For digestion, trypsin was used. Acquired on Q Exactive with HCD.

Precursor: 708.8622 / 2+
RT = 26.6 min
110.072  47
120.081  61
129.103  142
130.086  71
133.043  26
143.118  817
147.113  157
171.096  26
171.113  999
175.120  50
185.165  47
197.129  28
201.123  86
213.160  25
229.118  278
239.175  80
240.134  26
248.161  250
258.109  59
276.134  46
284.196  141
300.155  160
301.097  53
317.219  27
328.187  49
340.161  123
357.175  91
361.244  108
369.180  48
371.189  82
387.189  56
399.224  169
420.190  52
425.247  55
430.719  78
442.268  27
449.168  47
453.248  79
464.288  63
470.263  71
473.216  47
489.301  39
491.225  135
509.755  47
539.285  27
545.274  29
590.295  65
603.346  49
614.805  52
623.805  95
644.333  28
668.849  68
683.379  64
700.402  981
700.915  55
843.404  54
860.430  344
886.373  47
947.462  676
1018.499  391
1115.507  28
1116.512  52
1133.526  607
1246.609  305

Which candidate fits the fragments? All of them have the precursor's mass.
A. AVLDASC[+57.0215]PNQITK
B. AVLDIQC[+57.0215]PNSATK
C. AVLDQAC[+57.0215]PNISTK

It's A: AVLDASC[+57.0215]PNQITK.

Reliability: confident
Fragment matches:
129.103: y1-H2O
130.086: y1-NH3
133.043: immonium C(cam)
143.118: a2
147.113: y1
171.113: b2
185.165: VL-CO internal
201.123: LD-CO internal
213.160: VL internal
229.118: LD internal
248.161: y2
284.196: b3
300.155: LDA internal
328.187: VLD internal
340.161: PNQ internal
361.244: y3
387.189: LDAS internal
399.224: b4
430.719: y7++
442.268: a5
453.248: PNQI internal
470.263: b5
489.301: y4
509.755: y9++
539.285: b6-H2O
603.346: y5
614.805: y11-H2O++
623.805: y11++
683.379: y6-NH3
700.402: y6
843.404: y7-NH3
860.430: y7
947.462: y8
1018.499: y9
1115.507: y10-H2O
1133.526: y10
1246.609: y11